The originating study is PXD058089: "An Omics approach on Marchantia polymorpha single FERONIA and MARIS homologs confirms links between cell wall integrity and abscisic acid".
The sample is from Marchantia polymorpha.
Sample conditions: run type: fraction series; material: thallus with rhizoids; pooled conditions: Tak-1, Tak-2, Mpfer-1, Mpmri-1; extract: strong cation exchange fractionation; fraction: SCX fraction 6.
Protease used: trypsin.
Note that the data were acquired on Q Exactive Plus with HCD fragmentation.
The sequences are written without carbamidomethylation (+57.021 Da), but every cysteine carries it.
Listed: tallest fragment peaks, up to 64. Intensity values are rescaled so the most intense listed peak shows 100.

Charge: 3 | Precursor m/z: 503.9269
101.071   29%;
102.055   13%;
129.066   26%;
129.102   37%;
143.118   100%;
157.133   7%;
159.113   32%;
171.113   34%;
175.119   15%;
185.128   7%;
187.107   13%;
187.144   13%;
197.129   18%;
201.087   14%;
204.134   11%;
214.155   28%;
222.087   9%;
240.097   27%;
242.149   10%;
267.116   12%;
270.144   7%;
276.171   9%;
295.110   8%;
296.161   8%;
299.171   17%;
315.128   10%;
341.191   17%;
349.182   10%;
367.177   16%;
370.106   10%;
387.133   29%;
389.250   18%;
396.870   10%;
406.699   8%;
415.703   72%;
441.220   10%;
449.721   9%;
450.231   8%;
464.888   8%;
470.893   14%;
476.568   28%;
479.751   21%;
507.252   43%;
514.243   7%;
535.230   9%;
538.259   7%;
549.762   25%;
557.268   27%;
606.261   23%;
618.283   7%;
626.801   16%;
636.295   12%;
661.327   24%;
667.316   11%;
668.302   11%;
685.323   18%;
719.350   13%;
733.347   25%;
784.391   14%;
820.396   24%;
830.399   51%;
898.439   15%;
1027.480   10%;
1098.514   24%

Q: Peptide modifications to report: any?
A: No reportable modification.

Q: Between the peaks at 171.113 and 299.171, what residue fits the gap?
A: Between the peaks lies a gap of 128.058, matching glutamine (Q), for which the residue mass is 128.059.

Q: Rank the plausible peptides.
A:
1) AVQIAENVQSEHGK - 0.99

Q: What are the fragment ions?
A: 143.118 a_2, 129.102 y_1-H2O, 171.113 b_2, 101.071 Q immonium, 557.268 y_5, 549.762 y_10^2, 1098.514 y_10, 661.327 y_12-H2O^2, 685.323 y_6, 299.171 b_3, 341.191 y_3, 898.439 y_8, 784.391 y_7, 102.055 E immonium, 187.107 y_2-NH3, 668.302 y_6-NH3, 667.316 y_6-H2O, 204.134 y_2, 315.128 int(AEN), 1027.480 y_9, 449.721 y_8^2, 514.243 y_9^2
Apparently also in the isolation window: EQM[Oxidation]FKPPEGTSSR/3 at m/z 503.91, with 175.119 y_1, 349.182 y_3, 450.231 y_4, 507.252 y_5, 636.295 y_6, 733.347 y_7, 830.399 y_8